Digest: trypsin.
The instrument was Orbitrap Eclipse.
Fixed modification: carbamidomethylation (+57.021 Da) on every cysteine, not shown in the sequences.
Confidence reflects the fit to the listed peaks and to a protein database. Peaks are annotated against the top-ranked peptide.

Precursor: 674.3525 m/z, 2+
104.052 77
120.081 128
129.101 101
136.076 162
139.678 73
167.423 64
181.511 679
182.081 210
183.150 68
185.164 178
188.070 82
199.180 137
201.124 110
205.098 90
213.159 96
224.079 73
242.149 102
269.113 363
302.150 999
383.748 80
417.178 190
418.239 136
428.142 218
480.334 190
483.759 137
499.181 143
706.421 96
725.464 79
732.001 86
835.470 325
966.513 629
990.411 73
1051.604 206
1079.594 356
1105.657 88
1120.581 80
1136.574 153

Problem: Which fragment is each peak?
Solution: 182.081 [y_1] | 269.113 [y_2] | 480.334 [b_4] | 706.421 [b_6] | 835.470 [b_7] | 418.239 [b_7²⁺] | 966.513 [b_8] | 483.759 [b_8²⁺] | 1079.594 [b_9] | 1051.604 [a_9] | 104.052 [Imm-M] | 136.076 [Imm-Y]

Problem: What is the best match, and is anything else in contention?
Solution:
1. IRPLPEEMLSY [0.99]

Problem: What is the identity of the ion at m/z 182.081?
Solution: m/z: 182.081 | Ion: y_1 | Description: the last residue (Y), charge 1+

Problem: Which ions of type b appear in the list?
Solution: b4, b6, b7, b8 and b9.

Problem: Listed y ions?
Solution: y1 and y2.